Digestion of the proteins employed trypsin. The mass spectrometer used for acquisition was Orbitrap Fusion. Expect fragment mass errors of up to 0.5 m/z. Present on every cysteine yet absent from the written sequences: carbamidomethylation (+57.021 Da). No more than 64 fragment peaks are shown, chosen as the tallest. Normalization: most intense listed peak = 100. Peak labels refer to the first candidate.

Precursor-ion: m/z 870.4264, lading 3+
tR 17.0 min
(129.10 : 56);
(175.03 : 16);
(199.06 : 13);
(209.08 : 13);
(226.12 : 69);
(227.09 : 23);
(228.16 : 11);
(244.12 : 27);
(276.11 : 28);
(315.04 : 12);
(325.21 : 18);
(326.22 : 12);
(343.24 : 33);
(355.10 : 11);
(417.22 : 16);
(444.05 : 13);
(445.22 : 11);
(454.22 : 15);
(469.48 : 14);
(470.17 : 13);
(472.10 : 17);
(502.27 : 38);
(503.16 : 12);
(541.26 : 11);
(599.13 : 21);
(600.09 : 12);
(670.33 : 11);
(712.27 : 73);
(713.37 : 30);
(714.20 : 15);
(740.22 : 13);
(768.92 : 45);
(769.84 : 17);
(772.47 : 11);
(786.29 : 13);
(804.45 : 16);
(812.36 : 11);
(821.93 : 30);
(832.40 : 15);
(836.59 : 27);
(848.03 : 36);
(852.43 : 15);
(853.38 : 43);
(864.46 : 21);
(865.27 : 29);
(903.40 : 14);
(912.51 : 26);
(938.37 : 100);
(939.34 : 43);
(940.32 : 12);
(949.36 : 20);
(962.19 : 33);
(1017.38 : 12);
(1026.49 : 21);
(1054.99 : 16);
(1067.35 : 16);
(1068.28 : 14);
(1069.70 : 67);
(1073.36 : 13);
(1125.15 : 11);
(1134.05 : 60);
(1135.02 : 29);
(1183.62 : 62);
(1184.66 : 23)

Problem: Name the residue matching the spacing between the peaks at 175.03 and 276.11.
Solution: It works out to 101.08, which fits threonine (T) (residue mass 101.05).

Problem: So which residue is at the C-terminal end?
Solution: Arginine (R)

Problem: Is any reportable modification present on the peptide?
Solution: No, none to report.

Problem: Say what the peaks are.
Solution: y1 = 175.03 | b2-H2O = 226.12 | b2 = 244.12 | y2 = 276.11 | a3 = 315.04 | b3-H2O = 325.21 | b3 = 343.24 | b4-H2O = 454.22 | b4 = 472.10 | y4 = 502.27 | y4 13C = 503.16 | b5-H2O = 541.26 | b6-NH3 = 670.33 | y6 = 712.27 | y6 13C = 713.37 | y13++ = 768.92 | b7 = 786.29 | y14++ = 804.45 | y22+++ = 832.40 | b15++ = 836.59 | y15++ = 848.03 | parent-H2O+++ = 864.46 | y16++ = 912.51 | y8 = 938.37 | y8 13C = 939.34 | b17++ = 949.36 | y17++ = 962.19 | y18++ = 1026.49 | b19++ = 1054.99 | y9 = 1067.35 | y19++ = 1069.70 | b10 = 1073.36 | y20++ = 1134.05 | y21++ = 1183.62

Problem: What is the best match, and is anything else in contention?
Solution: DKVESQVESAPKEDEPEPLPETR
Certainty: 99%